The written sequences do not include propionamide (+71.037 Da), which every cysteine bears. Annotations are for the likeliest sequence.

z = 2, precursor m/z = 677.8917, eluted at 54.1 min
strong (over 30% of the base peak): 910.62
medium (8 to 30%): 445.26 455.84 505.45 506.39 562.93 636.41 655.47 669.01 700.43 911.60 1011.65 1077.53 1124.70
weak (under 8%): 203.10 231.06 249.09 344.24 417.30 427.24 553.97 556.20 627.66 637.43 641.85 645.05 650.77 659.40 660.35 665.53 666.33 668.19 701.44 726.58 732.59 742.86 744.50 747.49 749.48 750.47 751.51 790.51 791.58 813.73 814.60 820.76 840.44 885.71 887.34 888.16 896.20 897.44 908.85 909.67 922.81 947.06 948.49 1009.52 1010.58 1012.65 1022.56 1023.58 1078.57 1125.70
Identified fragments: {"700.43": "y6+", "910.62": "y8+", "455.84": "y8++", "1011.65": "y9+", "1124.70": "y10+", "562.93": "y10++", "231.06": "b2+", "344.24": "b3+", "445.26": "b4+", "655.47": "b6+", "427.24": "b4-H2O+", "203.10": "a2+", "417.30": "a4+", "669.01": "prec-H2O++", "701.44": "y6+ isotope", "911.60": "y8+ isotope", "1012.65": "y9+ isotope", "1125.70": "y10+ isotope"}
Rank 1: MVITPIPDTVIR (90%)
PTMs: none
Mass error: -0.1 ppm
Share of listed intensity explained: 59%
Bonds covered: 4 of 11
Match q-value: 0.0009
Stretches of unproven order: M1-V2, P5-I6, P7-R12

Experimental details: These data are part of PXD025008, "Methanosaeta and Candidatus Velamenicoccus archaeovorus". Sample details: run type: fraction series; organism: Methanosaeta and Candidatus Velamenicoccus archaeovorus (enrichment culture); material: cells; medium: methanogenic medium with limonene as carbon source; fraction: gel slice 10. Proteins were proteolysed with trypsin. Which instrument and fragmentation? LTQ Orbitrap Velos and CID. Fragment tolerance: 0.5 m/z.